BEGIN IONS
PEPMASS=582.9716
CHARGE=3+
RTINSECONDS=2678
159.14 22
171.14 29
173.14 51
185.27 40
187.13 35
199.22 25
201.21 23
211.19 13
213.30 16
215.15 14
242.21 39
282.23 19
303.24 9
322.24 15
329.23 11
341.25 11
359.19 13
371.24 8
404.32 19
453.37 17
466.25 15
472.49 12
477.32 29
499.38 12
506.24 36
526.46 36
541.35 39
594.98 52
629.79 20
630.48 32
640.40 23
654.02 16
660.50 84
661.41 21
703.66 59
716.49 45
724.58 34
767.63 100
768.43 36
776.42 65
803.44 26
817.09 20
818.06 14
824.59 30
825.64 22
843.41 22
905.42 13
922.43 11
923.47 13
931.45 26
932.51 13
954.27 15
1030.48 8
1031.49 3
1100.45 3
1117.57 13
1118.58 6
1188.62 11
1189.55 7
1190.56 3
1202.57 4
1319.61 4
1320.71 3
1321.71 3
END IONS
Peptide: VSLQMASVQYVHTQR [very high, 99%]
PTMs: none | Intensity explained: 37% | Source protein: Vacuolar protein sorting 13D (Vps13d, B1ART2) | Species: Mus musculus | Measured neutral mass: 1745.893 Da | Order not shown by the fragments: Q14-R15
Matched peaks:
660.50 y(11)++
594.98 y(10)++
541.35 y(4)
187.13 b(2)
724.58 y(12)++
630.48 b(6)
824.59 y(14)++
931.45 y(7)
803.44 y(6)
640.40 y(5)
159.14 a(2)
282.23 b(3)-H2O
404.32 y(3)
466.25 y(7)++
1117.57 y(9)
359.19 b(7)++
932.51 y(7) 13C
1188.62 y(10)
303.24 y(2)
1030.48 y(8)
1189.55 y(10) 13C
1118.58 y(9) 13C
1319.61 y(11)
1031.49 y(8) 13C
1320.71 y(11) 13C

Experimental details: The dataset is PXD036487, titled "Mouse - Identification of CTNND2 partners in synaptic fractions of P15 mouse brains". The sample was obtained from Mus musculus. Sample conditions: strain: Swiss; material: brain synaptic membrane fraction; time: postnatal day 15. Digested with trypsin. Instrument: Orbitrap Fusion (fragmentation by HCD). Expect fragment mass errors of up to 0.5 m/z.